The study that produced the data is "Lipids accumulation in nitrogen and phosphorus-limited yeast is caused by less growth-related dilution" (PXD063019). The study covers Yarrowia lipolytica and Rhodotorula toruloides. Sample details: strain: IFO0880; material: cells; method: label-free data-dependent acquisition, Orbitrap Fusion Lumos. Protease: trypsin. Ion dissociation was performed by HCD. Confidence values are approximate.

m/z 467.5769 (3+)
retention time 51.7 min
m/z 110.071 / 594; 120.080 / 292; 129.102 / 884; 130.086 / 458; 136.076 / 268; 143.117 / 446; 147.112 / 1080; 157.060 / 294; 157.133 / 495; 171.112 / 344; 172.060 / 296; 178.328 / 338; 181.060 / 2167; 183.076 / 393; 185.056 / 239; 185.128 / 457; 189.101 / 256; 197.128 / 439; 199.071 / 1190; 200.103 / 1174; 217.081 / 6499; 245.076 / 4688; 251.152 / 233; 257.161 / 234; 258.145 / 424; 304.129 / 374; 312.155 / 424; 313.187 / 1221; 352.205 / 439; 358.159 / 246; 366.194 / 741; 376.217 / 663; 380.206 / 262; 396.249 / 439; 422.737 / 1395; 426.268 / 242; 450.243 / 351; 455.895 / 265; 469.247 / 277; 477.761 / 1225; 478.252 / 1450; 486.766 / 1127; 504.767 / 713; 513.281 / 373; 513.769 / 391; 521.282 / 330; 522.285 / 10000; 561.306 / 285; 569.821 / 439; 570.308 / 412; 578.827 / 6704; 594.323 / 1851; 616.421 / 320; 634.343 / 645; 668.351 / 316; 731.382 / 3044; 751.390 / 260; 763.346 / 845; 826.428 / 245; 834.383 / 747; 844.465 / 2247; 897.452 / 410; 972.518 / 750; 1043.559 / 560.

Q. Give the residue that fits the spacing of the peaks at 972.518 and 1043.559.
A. Here the gap is 71.041, a match for alanine (A) with its residue mass of 71.037.

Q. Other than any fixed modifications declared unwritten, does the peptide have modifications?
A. Negative.

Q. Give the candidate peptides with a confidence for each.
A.
1. DEIAQLHAFTQK 0.99

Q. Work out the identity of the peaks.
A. 522.29 = y9^2; 578.83 = y10^2; 217.08 = a2; 245.08 = b2; 731.38 = y6; 844.47 = y7; 594.32 = y5; 478.25 = y8-17^2; 422.74 = y7^2; 477.76 = y8-18^2; 313.19 = IAQ internal; 200.10 = AQ internal; 486.77 = y8^2; 147.11 = y1; 129.10 = y1-18; 972.52 = y8; 366.19 = y6^2; 376.22 = y3; 634.34 = y11-18^2; 110.07 = Imm-H; 1043.56 = y9; 157.13 = IA-28 internal; 130.09 = y1-17; 185.13 = IA internal; 569.82 = y10-18^2; 258.15 = y2-17; 570.31 = y10-17^2; 513.77 = y9-17^2; 513.28 = y9-18^2; 450.24 = AQLH internal; 120.08 = Imm-F; 358.16 = b3; 426.27 = IAQL internal; 257.16 = y2-18

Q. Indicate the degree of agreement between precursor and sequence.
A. Calc. m/z 467.5771, error -0.5 ppm.